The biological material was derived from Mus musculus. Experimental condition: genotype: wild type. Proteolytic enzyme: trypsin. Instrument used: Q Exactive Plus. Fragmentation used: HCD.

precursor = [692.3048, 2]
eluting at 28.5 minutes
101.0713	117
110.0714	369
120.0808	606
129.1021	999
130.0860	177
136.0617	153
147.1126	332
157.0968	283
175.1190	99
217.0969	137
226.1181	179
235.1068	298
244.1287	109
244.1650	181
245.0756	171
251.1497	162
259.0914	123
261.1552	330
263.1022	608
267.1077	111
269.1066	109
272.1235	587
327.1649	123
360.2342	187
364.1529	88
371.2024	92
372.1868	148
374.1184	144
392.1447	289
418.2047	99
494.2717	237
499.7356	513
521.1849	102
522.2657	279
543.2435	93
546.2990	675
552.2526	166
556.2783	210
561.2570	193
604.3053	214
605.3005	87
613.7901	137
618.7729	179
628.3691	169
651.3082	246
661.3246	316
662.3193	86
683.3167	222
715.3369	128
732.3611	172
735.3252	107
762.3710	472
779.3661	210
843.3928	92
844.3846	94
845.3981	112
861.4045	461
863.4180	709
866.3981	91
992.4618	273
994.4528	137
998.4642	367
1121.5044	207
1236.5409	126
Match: FDEETTN(deam)GEGRK
Confidence: 0.99
Theoretical neutral mass: 1382.5950 Da; Intensity explained: 47%; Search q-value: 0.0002; Protein match: Tropomodulin-2 (Tmod2, Q9JKK7); Protein's organism: Mus musculus; Neutral mass: 1382.595 Da; Residues whose order the peaks leave open: G8-E9, G10-R11
Peak identities: 120.0808 = Imm-F, 129.1021 = y1-H2O, 130.0860 = y1-NH3, 147.1126 = y1, 235.1068 = a2, 263.1022 = b2, 360.2342 = y3, 364.1529 = a3, 374.1184 = internal DEE, 392.1447 = b3, 521.1849 = b4, 546.2990 = y5, 552.2526 = y10-H2O++, 561.2570 = y10++, 618.7729 = y11++, 661.3246 = y6, 762.3710 = y7, 863.4180 = y8, 992.4618 = y9, 1121.5044 = y10, 1236.5409 = y11